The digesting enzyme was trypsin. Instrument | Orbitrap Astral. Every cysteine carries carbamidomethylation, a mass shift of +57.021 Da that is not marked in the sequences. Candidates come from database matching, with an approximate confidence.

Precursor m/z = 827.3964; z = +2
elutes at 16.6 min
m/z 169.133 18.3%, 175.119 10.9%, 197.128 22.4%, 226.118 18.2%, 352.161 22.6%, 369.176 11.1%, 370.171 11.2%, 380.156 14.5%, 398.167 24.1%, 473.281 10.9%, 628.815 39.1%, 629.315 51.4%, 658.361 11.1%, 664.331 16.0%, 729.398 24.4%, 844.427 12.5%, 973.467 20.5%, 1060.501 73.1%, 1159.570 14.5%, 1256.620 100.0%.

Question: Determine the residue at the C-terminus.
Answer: It is arginine (R).

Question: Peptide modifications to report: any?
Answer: No, nothing to report.

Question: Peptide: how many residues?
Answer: 18 residues long.

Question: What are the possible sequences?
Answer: GDGPAPVSEDAANGVAAR
Confidence in the match: secure

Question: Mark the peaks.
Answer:
  175.119 y1
  473.281 y5
  658.361 y7
  729.398 y8
  844.427 y9
  973.467 y10
  1060.501 y11
  1159.570 y12
  1256.620 y13
  628.815 y13²⁺
  664.331 y14²⁺
  398.167 b5
  380.156 b5-H2O
  370.171 a5
  169.133 internal PV-CO
  197.128 internal PV
  226.118 internal GPA
  629.315 y13²⁺ isotope

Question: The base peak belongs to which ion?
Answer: What appears at m/z 1256.620 is y13, namely the last 13 residues (PVSEDAANGVAAR), charge 1+.